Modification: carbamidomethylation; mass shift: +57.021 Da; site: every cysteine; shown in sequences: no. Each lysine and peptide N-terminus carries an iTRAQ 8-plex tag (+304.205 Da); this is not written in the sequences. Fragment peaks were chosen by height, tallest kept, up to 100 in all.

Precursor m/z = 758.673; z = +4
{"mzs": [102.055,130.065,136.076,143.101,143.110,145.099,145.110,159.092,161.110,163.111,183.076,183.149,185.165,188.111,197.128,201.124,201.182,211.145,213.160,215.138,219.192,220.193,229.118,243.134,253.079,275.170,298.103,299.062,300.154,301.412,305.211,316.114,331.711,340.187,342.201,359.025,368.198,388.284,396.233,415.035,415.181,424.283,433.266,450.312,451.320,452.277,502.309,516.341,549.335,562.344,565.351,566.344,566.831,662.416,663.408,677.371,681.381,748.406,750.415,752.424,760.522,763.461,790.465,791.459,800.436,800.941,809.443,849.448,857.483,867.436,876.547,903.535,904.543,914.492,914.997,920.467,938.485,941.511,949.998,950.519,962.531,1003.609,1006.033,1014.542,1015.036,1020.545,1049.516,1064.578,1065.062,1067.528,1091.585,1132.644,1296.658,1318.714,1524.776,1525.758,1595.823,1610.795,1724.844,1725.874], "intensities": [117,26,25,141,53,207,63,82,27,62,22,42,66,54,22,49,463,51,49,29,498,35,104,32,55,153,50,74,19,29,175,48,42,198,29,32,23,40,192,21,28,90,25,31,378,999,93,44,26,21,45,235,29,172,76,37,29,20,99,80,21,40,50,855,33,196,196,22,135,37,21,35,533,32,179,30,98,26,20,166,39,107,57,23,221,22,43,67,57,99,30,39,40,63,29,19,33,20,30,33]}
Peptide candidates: {"FPLELVEADLTKEEGWDK": "very strong"}
Theoretical neutral mass: 3030.6682 Da; Matched intensity: 66%; Bonds covered: 17 of 17; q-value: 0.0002; Protein match: Uncharacterized oxidoreductase (C7M84_006449, A0A3R7MFJ8); Position in protein: 199-216; Measured neutral mass: 3030.663 Da; Order not shown by the fragments: none
Annotated peaks:
ion	m/z
y1	451.320
y2	566.344
y3	752.424
y4	809.443
y5	938.485
y6	1067.528
y7^2	750.415
y8^2	800.941
y9^2	857.483
y10^2	914.997
y11^2	950.519
y12^2	1015.036
y13^2	1064.578
b1	452.277
b2	549.335
b3	662.416
b4	791.459
b5	904.543
b6	1003.609
b7	1132.644
b9	1318.714
y3-NH3^2	368.198
y5-H2O	920.467
y6-H2O	1049.516
y11-H2O^2	941.511
y12-H2O^2	1006.033
a1	424.283
a4	763.461
a5	876.547
internal PL-CO	183.149
internal LV-CO	185.165
internal LT-H2O	197.128
internal VE-CO	201.124
internal PL	211.145
internal LV	213.160
internal LT	215.138
internal VE	229.118
internal LE	243.134
internal EAD-H2O	298.103
internal VEA	300.154
internal EAD	316.114
internal PLE	340.187
internal ELV	342.201
internal VEAD	415.181
internal KE	562.344
internal PLELVE	681.381
immonium E	102.055
immonium W	159.092
tag ion	305.211

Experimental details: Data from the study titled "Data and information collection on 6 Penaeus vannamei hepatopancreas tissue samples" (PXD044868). Origin (species): Penaeus vannamei. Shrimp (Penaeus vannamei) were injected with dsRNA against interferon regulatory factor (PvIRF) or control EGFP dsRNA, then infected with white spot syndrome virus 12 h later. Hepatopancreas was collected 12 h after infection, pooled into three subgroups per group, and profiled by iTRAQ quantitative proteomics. The sample: material: hepatopancreas; treatment: white spot syndrome virus infection; time: 12 h post infection. Protease: trypsin. Acquisition was done on Q Exactive HF.